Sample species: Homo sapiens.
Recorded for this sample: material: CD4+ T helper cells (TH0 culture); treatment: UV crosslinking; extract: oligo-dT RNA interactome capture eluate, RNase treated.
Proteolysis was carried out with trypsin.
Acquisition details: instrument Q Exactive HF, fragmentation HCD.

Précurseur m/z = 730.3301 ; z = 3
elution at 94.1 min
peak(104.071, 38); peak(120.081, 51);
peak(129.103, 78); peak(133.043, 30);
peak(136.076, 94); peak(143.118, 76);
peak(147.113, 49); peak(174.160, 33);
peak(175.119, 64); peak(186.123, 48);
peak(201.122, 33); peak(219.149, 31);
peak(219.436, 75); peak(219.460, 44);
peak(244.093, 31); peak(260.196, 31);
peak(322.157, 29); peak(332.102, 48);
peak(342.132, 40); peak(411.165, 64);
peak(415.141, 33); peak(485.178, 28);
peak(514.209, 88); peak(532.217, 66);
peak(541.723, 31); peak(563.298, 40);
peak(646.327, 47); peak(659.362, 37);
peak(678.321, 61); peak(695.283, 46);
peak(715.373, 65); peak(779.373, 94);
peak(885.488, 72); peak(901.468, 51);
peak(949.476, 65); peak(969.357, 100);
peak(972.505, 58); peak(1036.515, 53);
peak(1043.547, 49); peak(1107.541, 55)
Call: [+57.0215]-NC[+57.0215]TVYC[+57.0215]GGIASGLTDQLM[+15.9949]R [90%]
PTMs: carbamidomethylation on the N-terminus, carbamidomethylation on C2, carbamidomethylation on C6 and oxidation on M18
Precursor error: -1.2 ppm
Matched intensity: 57%
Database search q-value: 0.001
Protein match: Nucleolysin TIAR (TIAL1, Q01085)
Position in protein: 204-222
Organism: Homo sapiens
Residues whose order the peaks leave open: N1-C2, T3-V4, C6-G8, G12-L13, Q16-L17
Ions assigned:
  175.119 y_1
  322.157 y_2
  563.298 y_4
  678.321 y_5
  779.373 y_6
  949.476 y_8
  1036.515 y_9
  1107.541 y_10
  332.102 b_2
  532.217 b_4
  695.283 b_5
  969.357 b_8
  715.373 y_6-CH4SO
  972.505 y_9-CH4SO
  1043.547 y_10-CH4SO
  415.141 b_3-H2O
  514.209 b_4-H2O
  201.122 internal-TV
  244.093 internal-DQ
  133.043 imm C(cam)
  136.076 imm Y